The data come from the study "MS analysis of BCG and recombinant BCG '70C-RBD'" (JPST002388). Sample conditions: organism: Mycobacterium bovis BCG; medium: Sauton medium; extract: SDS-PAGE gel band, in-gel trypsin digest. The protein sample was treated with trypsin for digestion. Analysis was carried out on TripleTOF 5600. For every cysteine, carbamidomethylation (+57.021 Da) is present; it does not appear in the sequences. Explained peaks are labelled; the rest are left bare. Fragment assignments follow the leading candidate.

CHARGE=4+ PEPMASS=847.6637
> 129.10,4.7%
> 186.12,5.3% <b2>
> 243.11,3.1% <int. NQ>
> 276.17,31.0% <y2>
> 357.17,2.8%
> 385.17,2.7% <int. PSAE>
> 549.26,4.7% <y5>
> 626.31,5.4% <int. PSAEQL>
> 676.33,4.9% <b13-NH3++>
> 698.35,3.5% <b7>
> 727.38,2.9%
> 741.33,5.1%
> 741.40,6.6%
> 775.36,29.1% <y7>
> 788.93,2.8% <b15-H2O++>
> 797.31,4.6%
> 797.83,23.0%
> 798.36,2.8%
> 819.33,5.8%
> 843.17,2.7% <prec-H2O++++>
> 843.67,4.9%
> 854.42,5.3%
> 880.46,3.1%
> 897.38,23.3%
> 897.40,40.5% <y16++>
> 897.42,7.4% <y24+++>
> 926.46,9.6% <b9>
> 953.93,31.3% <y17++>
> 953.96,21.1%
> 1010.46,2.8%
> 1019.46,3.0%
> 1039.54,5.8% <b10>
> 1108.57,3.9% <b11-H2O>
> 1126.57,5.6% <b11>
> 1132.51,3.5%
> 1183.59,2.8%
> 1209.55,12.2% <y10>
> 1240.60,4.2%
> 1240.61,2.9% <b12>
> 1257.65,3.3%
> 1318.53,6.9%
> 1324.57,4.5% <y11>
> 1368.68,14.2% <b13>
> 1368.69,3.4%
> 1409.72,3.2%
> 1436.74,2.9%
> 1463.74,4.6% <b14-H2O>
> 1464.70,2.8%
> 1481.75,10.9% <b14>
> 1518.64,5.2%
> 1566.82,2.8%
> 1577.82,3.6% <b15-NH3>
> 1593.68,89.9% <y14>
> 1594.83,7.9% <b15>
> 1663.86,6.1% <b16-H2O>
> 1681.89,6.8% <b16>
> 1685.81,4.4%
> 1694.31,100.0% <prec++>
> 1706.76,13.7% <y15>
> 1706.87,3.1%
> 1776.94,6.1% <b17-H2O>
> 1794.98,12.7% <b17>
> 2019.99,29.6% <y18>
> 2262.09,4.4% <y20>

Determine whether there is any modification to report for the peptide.
Nope.

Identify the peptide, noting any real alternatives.
GKPSAEQLDLSNQLLSLPGDDYRDPEGTDTR (almost certain, 99%)

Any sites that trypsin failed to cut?
Cleavage was missed after R23, for a total of 1.